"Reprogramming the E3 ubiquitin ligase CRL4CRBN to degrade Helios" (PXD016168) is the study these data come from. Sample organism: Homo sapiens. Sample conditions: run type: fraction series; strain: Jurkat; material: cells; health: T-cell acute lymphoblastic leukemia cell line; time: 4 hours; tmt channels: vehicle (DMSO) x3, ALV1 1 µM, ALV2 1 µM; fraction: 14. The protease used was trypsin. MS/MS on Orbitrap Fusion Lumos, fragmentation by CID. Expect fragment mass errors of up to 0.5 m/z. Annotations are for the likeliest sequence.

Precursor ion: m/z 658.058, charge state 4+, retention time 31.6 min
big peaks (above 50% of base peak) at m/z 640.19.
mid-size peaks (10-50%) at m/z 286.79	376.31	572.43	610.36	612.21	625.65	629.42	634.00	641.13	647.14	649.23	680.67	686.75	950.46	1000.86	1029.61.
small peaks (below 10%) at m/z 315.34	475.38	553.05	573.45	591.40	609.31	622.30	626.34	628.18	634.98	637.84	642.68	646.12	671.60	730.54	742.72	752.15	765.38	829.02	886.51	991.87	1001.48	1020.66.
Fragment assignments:
m/z 376.31: y1 +K[+229.1629]
m/z 475.38: y2 +V
m/z 572.43: y3 +P
m/z 286.79: y3 2+
m/z 629.42: y4 +G
m/z 315.34: y4 2+
m/z 730.54: y5 +T
m/z 609.31: y10 2+
m/z 742.72: y12 2+ +EH
m/z 765.38: b5
m/z 829.02: b12 2+
m/z 886.51: b13 2+ +N[+0.9840]
m/z 610.36: b14 3+ +G
m/z 950.46: b15 2+ +A
m/z 634.00: b15 3+
m/z 1000.86: b16 2+ +T
m/z 1029.61: b17 2+ +G
m/z 686.75: b17 3+
m/z 1020.66: b17-H2O 2+
m/z 573.45: y3 iso1
Hits:
* [+229.1629]-FASDDEHDEHDEN[+0.9840]GATGPVK[+229.1629] 90%
Mods: a TMT 6/10/11-plex tag on the N-terminus, deamidation on N13 and a TMT 6/10/11-plex tag on K20
Theoretical neutral mass: 2628.1982 Da
Matched intensity: 40%
Bonds covered: 11 of 19
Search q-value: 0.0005
Organism: Homo sapiens
Measured neutral mass: 2628.203 Da
Residues the ladder does not order: F1-D5, E6-D8, E9-H10, D11-E12